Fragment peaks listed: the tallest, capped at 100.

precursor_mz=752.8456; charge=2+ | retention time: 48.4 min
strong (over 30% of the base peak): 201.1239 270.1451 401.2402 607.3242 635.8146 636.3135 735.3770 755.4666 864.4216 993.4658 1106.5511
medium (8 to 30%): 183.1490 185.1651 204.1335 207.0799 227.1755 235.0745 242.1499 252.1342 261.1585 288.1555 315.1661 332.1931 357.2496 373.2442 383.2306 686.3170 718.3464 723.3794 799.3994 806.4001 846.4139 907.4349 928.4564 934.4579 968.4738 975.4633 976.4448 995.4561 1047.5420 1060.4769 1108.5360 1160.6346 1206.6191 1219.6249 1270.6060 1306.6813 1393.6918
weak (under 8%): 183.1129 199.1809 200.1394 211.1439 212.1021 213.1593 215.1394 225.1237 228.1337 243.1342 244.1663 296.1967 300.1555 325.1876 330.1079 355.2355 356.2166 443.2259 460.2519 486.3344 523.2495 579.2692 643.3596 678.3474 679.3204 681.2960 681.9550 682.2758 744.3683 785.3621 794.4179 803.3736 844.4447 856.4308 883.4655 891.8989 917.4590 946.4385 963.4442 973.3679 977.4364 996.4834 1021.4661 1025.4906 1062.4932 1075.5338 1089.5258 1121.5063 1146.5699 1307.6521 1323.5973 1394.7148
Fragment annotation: 523.2495: y4, 686.3170: y5, 799.3994: y6, 946.4385: y7, 1060.4769: y8, 1270.6060: y10, 635.8146: y10++, 679.3204: y11++, 235.0745: b2, 996.4834: y8-CH4SO, 1206.6191: y10-CH4SO, 207.0799: a2, 636.3135: y10++ M+1
Assignment: M(+15.99)SPINM(+15.99)LYFNDK
Chance of being right: 90%
Other contenders: nothing close
Elemental formula: C66H101N15O21S2
Monoisotopic mass: 1503.6738 Da
Error: +1.9 ppm
Share of listed intensity explained: 15%
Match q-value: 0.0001
From protein: Growth/differentiation factor 11 (GDF11, O95390)
Residues: 377-388
Order taken from the database: P3-I4, F9-K12

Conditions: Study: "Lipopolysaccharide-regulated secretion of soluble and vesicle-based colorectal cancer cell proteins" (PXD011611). organism=Homo sapiens. Experimental condition: health: colorectal cancer. Digested with trypsin. The peptide ions were fragmented by HCD; the mass spectrometer was Q Exactive.